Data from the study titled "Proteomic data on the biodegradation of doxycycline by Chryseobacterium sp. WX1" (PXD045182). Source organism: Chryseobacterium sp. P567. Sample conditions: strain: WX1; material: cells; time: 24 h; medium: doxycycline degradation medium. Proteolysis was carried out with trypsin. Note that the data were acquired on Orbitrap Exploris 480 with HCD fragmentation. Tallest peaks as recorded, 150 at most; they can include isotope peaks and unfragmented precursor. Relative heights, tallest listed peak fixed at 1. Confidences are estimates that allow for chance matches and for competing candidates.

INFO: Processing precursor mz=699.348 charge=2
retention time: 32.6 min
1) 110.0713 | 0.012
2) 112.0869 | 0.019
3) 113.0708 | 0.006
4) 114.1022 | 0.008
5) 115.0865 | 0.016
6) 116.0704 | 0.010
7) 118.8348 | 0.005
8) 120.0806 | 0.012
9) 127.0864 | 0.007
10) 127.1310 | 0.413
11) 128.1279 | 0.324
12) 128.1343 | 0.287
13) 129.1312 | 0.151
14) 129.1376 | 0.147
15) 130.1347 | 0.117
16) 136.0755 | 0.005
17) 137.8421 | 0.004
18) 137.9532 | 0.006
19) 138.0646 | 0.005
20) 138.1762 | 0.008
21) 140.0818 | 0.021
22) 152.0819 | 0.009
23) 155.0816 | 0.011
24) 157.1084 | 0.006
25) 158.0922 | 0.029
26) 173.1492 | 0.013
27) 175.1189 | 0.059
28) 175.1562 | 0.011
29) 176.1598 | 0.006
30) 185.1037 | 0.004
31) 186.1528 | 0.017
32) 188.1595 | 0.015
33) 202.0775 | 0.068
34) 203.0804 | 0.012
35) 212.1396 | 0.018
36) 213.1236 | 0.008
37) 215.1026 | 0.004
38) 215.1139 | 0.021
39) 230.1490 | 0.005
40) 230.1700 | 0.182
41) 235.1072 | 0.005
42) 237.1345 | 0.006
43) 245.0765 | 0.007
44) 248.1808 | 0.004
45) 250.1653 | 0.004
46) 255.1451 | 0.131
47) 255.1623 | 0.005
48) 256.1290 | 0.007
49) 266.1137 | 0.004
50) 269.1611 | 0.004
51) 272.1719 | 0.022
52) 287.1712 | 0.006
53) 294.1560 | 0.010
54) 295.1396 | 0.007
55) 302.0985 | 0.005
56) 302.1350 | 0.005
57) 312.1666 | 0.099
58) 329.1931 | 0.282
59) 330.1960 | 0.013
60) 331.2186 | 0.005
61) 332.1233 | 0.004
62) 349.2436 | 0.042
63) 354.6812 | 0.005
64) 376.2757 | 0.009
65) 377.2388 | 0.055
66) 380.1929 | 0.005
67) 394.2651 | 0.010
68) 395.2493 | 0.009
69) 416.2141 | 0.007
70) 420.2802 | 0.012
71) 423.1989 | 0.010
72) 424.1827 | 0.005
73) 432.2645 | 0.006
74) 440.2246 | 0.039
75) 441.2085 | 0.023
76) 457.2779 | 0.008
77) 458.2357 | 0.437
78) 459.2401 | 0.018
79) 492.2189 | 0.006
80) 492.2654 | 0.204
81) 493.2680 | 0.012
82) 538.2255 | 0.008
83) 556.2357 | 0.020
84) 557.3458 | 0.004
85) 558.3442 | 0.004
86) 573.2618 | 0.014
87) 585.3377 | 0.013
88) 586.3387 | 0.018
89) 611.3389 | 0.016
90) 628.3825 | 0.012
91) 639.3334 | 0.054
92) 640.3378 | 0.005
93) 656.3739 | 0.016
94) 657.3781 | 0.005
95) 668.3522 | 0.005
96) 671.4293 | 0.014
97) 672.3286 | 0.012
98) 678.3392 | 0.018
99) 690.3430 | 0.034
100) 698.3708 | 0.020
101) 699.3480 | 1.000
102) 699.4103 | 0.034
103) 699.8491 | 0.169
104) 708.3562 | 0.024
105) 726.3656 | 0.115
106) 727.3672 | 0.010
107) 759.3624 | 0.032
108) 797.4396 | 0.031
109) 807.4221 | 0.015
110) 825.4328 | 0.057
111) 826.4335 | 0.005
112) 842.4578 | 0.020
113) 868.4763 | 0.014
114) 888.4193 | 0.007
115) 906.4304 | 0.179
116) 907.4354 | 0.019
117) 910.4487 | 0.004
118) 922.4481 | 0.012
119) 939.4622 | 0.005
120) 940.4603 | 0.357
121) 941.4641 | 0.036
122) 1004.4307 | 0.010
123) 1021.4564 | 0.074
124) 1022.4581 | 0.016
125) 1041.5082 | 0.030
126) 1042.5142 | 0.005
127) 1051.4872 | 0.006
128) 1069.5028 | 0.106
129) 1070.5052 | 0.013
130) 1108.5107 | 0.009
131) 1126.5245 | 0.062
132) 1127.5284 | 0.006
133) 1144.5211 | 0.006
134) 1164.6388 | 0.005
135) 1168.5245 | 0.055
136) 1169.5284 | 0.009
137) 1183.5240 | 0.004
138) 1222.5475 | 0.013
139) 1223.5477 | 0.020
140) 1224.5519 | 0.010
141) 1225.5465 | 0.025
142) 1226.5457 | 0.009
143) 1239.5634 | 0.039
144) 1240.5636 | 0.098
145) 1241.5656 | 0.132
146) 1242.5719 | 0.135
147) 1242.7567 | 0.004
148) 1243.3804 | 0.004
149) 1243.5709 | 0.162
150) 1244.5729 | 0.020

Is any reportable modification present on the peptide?
Yep: a TMT 6/10/11-plex tag on the N-terminus.

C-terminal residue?
Arginine, R.

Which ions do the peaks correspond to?
112.0869 [immonium R-17]; 120.0806 [immonium F]; 127.0864 [int GP-28]; 127.1310 [reporter]; 128.1279 [reporter]; 128.1343 [reporter]; 129.1312 [reporter]; 129.1376 [reporter]; 130.1347 [reporter]; 155.0816 [int GP]; 157.1084 [y1-18]; 158.0922 [y1-17]; 175.1189 [y1]; 215.1026 [int VD]; 230.1700 [whole tag]; 235.1072 [int FS]; 245.0765 [int DE]; 255.1451 [y2-17]; 272.1719 [y2]; 302.0985 [int DEG]; 302.1350 [int SVD]; 312.1666 [y3-17]; 329.1931 [y3]; 330.1960 [y3 M+1]; 349.2436 [a1]; 377.2388 [b1]; 440.2246 [y4-18]; 441.2085 [y4-17]; 458.2357 [y4]; 459.2401 [y4 M+1]; 492.2654 [b2]; 493.2680 [b2 M+1]; 556.2357 [y5-17]; 573.2618 [y5]; 611.3389 [a3]; 639.3334 [b3]; 640.3378 [b3 M+1]; 672.3286 [y6]; 690.3430 [p-18(2+)]; 698.3708 [a4]; 699.3480 [p(2+)]; 699.8491 [p(2+) M+1]; 708.3562 [b4-18]; 726.3656 [b4]; 727.3672 [b4 M+1]; 759.3624 [y7]; 797.4396 [a5]; 807.4221 [b5-18]; 825.4328 [b5]; 826.4335 [b5 M+1]; 888.4193 [y8-18]; 906.4304 [y8]; 907.4354 [y8 M+1]; 922.4481 [b6-18]; 940.4603 [b6]; 941.4641 [b6 M+1]; 1004.4307 [y9-17]; 1021.4564 [y9]; 1022.4581 [y9 M+1]; 1041.5082 [a7]; 1042.5142 [a7 M+1]; 1051.4872 [b7-18]; 1069.5028 [b7]; 1070.5052 [b7 M+1]; 1108.5107 [b8-18]; 1126.5245 [b8]; 1127.5284 [b8 M+1]

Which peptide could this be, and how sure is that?
(tmt)-FDFSVDEGPR
Confidence: very high, 99%

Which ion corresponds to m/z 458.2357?
The signal at m/z 458.2357 corresponds to y4, namely the last 4 residues (EGPR), charge 1+.

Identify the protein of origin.
acetyl-CoA C-acyltransferase (EG352_02220, A0AAD0YTJ1, Chryseobacterium indologenes), residues 211 to 220 (shared; other genes: 4).

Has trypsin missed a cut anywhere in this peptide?
The peptide contains none.